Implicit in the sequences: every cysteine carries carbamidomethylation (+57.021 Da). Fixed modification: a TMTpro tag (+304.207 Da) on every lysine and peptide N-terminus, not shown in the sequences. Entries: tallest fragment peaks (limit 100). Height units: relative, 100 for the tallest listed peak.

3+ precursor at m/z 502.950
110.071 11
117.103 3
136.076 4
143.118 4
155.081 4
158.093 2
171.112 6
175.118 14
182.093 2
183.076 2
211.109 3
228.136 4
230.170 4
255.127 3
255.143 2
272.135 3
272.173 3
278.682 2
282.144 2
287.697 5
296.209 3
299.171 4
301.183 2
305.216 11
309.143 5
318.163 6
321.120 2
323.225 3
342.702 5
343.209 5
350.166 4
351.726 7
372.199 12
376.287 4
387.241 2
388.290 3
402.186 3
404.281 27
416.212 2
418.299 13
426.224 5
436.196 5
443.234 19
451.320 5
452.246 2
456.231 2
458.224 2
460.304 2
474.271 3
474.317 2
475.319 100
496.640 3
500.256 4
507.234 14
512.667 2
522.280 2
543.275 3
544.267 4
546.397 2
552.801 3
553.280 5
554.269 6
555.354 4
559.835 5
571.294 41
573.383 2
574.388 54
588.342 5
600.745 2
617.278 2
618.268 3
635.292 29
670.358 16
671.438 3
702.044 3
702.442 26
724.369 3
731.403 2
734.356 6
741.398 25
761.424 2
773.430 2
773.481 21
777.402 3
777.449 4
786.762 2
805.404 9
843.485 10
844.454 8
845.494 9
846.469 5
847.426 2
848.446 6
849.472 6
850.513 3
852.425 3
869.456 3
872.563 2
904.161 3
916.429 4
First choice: VAVQAVQAM(ox)NR
Conf.: almost certain
Molecular formula: C57[13C]7H112N18[15N]2O19S
Calculated monoisotopic mass: 1505.8309 Da
Backbone bonds with an ion: 9 of 10
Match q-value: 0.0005
Protein match: Guanylate kinase (GUK1, Q16774)
Position in protein: 86-96
Taxon: Homo sapiens
Order taken from the database: M9-N10
Peak labels:
ion	m/z
internal AV-28	143.118
y1-17	158.093
internal AV	171.112
y1	175.118
internal VQ	228.136
y2-17	272.135
internal AVQ	299.171
tag ion	305.216
y3-64	372.199
a1	376.287
b1	404.281
y3	436.196
y4-64	443.234
b2	475.319
y4	507.234
a3	546.397
y5-64	571.294
b3	574.388
y5-17	618.268
y5	635.292
y6-64	670.358
b4	702.442
y6	734.356
y7-64	741.398
b5	773.481
y7	805.404
y8-64	869.456
b6	872.563
y8-17	916.429

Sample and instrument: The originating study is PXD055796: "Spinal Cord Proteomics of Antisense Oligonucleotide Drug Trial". Sample organism: Homo sapiens. Sample conditions: run type: fraction series; material: spinal cord tissue; extract: high-pH reversed-phase peptide fraction; fraction: 86. Digestion enzyme: trypsin. Instrument: Orbitrap Astral, HCD.